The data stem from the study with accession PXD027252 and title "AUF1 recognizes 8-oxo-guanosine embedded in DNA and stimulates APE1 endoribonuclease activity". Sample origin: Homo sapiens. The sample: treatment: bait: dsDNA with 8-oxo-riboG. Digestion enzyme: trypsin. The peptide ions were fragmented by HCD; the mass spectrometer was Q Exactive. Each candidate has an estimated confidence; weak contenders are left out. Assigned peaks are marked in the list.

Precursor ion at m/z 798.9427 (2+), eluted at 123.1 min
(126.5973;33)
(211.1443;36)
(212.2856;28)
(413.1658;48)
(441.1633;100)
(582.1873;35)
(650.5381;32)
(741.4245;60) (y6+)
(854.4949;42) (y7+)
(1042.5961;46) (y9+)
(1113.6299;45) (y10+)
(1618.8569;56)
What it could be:
#1 WSPIASTLPELVQR [very likely]
Mods: none; Monoisotopic mass: 1595.8671 Da; Precursor error: +2.3 ppm; Bond coverage: 4 of 13; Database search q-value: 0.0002; Observed mass: 1595.871 Da